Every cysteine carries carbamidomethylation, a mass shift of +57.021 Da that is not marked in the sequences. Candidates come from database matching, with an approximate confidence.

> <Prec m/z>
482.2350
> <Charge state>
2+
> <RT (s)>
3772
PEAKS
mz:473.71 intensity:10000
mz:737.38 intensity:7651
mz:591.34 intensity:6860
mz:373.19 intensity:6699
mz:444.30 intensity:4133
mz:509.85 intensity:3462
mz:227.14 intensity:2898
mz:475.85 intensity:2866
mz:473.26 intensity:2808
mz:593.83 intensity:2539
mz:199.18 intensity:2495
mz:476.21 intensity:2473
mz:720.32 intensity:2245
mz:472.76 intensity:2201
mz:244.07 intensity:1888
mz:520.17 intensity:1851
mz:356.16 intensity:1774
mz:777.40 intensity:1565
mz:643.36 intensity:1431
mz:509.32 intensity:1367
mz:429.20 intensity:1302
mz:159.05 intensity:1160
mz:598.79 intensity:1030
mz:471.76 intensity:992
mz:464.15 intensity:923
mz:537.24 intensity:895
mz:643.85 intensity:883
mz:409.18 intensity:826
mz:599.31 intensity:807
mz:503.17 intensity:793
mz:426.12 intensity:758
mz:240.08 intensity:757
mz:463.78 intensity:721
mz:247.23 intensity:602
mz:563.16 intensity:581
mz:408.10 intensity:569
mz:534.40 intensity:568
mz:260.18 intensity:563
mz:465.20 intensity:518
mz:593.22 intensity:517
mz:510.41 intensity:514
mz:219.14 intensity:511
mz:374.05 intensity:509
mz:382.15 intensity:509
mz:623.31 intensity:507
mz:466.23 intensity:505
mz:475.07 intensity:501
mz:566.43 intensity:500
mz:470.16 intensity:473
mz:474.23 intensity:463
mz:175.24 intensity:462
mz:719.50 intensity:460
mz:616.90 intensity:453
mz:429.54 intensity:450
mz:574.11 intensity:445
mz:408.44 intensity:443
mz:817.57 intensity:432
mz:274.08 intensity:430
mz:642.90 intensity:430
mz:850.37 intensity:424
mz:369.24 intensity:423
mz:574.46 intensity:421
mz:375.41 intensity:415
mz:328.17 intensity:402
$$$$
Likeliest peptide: WGEFAPTR (prob. 99%)
Mods: none; Chemical formula: C45H62N12O12; Error: -5.8 ppm; Share of listed intensity explained: 42%; Backbone bonds with an ion: 5 of 7; Source protein: 30S ribosomal protein S19, chloroplastic (AB1Y20_022107, A0AB34JIJ7); Species: Prymnesium parvum
Marked peaks:
- 175.24: y1
- 227.14: b2-NH3
- 244.07: b2
- 356.16: y3-NH3 or b3-NH3
- 373.19: y3 or b3
- 444.30: y4
- 473.71: precursor-H2O^2
- 520.17: b4
- 591.34: y5
- 720.32: y6
- 777.40: y7

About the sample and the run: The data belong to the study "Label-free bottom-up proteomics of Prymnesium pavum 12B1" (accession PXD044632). Species of origin: Prymnesium parvum. Recorded for this sample: strain: 12B1; material: lyophilized cell pellet; extract: tryptic peptides (urea/SDS lysate). Proteolysis: trypsin. The instrument was Orbitrap Fusion, and the fragmentation method was CID. Low-resolution MS/MS; allow 0.5 m/z on fragment masses.